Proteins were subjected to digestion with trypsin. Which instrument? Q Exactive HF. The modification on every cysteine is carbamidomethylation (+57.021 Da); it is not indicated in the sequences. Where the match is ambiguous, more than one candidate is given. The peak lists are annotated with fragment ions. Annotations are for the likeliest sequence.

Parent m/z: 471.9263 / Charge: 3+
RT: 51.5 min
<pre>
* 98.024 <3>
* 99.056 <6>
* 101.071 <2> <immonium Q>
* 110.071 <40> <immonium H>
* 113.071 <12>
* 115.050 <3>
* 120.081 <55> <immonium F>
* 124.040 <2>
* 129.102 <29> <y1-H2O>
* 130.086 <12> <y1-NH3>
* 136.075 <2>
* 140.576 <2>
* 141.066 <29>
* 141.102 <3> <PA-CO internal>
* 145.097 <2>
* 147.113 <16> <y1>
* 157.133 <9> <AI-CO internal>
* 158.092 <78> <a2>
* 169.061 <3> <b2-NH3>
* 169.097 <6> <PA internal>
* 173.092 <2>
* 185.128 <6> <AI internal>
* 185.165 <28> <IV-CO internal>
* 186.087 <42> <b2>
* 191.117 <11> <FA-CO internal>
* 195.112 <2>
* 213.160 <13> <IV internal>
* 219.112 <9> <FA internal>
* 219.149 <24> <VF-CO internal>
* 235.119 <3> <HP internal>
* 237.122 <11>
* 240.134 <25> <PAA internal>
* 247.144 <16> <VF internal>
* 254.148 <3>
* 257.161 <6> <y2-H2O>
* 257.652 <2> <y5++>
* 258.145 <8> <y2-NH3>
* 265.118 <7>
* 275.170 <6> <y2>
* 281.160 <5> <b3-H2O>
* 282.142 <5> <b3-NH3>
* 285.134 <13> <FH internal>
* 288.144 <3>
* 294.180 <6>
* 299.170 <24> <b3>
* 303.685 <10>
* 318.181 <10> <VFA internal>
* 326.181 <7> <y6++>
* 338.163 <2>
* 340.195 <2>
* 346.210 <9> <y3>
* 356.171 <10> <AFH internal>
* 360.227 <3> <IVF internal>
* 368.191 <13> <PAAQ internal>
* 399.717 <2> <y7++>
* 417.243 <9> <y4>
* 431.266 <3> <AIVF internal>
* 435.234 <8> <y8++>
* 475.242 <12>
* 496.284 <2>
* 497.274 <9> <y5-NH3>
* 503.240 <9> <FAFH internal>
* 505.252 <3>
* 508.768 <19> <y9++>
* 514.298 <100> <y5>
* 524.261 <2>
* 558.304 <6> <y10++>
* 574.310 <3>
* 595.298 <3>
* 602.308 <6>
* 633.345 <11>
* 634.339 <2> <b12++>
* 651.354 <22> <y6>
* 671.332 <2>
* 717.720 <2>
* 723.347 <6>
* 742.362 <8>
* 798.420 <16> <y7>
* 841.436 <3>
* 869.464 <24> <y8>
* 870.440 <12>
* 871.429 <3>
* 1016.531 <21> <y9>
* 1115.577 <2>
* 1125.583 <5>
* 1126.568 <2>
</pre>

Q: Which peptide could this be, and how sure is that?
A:
1. NAIVFAFHPAAQK (prob. 99%)

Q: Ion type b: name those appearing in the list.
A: b2, b3 and b12.

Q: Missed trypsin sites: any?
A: Zero missed sites.

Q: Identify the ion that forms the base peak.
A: For m/z 514.298, the assignment is y5: the last 5 residues (PAAQK), charge 1+.